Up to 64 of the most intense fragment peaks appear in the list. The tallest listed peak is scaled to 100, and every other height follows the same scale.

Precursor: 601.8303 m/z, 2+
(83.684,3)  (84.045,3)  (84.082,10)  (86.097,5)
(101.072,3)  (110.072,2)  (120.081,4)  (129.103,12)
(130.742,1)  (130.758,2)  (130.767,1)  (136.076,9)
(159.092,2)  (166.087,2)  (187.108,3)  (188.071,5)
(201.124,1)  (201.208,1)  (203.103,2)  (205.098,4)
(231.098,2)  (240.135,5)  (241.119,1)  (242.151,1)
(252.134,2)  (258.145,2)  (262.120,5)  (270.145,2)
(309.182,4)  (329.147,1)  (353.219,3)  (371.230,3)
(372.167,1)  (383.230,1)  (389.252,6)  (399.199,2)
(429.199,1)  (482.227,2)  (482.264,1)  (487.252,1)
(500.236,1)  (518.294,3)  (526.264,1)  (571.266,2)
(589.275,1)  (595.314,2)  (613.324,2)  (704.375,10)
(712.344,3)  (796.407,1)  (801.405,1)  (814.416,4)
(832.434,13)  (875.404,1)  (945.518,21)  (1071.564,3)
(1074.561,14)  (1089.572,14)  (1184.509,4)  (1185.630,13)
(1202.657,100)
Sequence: KEIQWETRL (99%)
Mods: none
Bonds covered: 7 of 8
Protein: Oxysterol-binding protein-related protein 9 (OSBPL9, Q96SU4)
Position in protein: 705-713
Taxon: Homo sapiens
Labelled peaks: 1202.657: parent, 945.518: y7, 1074.561: y8, 832.434: y6, 704.375: y5, 84.082: imm. K-17, 389.252: y3, 86.097: imm. L/I, 240.135: b2-18, 814.416: b6, 1071.564: b8, 371.230: b3, 353.219: b3-18, 518.294: y4, 101.072: imm. Q, 84.045: imm. E-18, 159.092: imm. W, 258.145: b2, 399.199: b6-17^2+, 241.119: b2-17, 482.264: b4-17, 796.407: b6-18

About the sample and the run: The sample derives from Homo sapiens. Take into account that no protease digestion was applied to these peptides. MS instrument: Q Exactive HF.